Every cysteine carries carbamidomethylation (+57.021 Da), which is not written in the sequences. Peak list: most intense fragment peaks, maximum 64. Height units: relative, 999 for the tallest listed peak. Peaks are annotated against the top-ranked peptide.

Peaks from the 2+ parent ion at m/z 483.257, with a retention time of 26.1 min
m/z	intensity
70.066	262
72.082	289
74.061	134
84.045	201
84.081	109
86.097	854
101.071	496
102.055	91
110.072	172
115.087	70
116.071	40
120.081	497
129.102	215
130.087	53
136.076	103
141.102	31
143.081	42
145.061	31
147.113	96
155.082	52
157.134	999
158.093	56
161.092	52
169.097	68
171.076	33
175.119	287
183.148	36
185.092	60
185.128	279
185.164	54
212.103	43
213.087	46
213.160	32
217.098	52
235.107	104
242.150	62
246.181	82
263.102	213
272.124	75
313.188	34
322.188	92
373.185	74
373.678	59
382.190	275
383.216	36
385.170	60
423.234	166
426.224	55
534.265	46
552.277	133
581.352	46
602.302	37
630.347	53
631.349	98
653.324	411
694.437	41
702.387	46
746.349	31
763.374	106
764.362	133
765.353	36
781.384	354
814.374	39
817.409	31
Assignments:
175.119 → y1
322.188 → y2
423.234 → y3
552.277 → y4
653.324 → y5
781.384 → y6
185.128 → b2
313.188 → b3
158.093 → y1-NH3
534.265 → y4-H2O
763.374 → y6-H2O
764.362 → y6-NH3
382.190 → y6-H2O^2
157.134 → a2
242.150 → internal-LQ
74.061 → Imm-T
84.045 → Imm-E-H2O
86.097 → Imm-L/I
101.071 → Imm-Q
102.055 → Imm-E
120.081 → Imm-F
Possible sequences:
1. ALQTETFR	0.99
Molecular formula: C42H68N12O14; Intensity explained: 64%; Backbone bonds with an ion: 6 of 7; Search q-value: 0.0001; From protein: Glycerol-3-phosphate dehydrogenase [NAD(P)+] (gpsA, Q1DCL2); Protein positions: 167-174; Species: Myxococcus xanthus; Residues the ladder does not order: A1-L2

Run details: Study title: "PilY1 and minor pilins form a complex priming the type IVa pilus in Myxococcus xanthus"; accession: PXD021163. Sample source (organism): Myxococcus xanthus DK 1622. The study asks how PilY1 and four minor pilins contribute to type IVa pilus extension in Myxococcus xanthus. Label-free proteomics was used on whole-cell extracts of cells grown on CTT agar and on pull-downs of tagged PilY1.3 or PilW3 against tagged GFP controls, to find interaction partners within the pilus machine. Recorded for this sample: strain: DK1622 derivative. The proteins had been digested by trypsin. Data acquired on Q Exactive.